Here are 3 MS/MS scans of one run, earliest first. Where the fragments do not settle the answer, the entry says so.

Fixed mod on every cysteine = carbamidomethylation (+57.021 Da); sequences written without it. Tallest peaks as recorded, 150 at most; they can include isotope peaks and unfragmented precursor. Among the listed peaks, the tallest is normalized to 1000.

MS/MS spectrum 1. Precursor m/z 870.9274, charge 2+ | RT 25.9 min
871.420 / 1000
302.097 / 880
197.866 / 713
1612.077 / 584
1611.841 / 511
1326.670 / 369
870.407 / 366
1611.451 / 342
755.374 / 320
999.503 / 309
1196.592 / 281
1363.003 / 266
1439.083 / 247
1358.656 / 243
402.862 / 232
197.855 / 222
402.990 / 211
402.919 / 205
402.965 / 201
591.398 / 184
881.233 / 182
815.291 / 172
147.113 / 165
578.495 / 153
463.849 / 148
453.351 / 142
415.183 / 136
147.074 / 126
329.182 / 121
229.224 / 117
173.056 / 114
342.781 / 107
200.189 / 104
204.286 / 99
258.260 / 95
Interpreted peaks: 147.113 y1; 173.056 b2; 302.097 b3; 329.182 internal LSQ; 415.183 b4; 755.374 y6; 1326.670 y11
Likeliest peptide: DGELSQLKDTHQNQK (fairly high, 90%)
Error: -2.1 ppm | Intensity explained: 22% | Cleavages seen: 5 of 14 | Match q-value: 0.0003 | From protein: Kinesin heavy chain (A0A3Q0KBF8) | Protein positions: 562-576 | Taxon: Schistosoma mansoni

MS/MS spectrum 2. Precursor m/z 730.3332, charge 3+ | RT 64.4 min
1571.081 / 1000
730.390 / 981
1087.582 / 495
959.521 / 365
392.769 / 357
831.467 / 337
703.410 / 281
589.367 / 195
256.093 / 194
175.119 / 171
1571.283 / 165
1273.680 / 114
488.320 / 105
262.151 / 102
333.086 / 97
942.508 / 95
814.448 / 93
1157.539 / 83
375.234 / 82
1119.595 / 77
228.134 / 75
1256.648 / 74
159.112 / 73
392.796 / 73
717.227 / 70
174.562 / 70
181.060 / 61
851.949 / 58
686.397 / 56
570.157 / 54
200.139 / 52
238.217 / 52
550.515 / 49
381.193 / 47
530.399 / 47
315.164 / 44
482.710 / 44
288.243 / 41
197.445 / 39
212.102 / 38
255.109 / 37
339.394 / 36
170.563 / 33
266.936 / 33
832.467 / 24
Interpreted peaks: 175.119 y1; 200.139 internal VQ-CO; 228.134 internal VQ; 256.093 b3-H2O; 262.151 y2; 315.164 internal SVQ; 333.086 internal CGD; 375.234 y3; 488.320 y4; 589.367 y5; 703.410 y6; 814.448 y7-NH3; 831.467 y7; 832.467 y7 13C; 942.508 y8-NH3; 959.521 y8; 1087.582 y9; 1256.648 y11-NH3; 1273.680 y11
Likeliest peptide: (ac)-SSGCGDFYSVQQQNTLLSR (high, 99%)
Error: -3.5 ppm | Intensity explained: 45% | Cleavages seen: 10 of 18 | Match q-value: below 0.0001 | From protein: Transmembrane protein 33 (G4VEZ9) | Protein positions: 2-20 | Taxon: Schistosoma mansoni

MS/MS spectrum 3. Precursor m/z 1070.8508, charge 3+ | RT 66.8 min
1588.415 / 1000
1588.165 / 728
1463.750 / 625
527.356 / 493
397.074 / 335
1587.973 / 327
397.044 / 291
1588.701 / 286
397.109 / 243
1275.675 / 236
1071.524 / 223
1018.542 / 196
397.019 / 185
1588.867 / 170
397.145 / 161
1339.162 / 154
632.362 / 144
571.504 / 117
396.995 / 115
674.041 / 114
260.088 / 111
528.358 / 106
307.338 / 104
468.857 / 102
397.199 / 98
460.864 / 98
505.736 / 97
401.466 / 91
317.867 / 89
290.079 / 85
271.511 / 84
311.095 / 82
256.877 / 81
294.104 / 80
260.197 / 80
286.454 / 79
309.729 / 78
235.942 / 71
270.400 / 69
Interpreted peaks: 260.088 b3; 260.197 y2; 632.362 y5; 1018.542 y9; 1275.675 y12; 1463.750 y14
Likeliest peptide: SDGVEDNVESTSSIDLVTSGSLGETVKEDIK (low, 60%) / none of these (low, 40%)

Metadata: Taxonomy: Schistosoma mansoni. For digestion, trypsin was used. Measured on Q Exactive HF.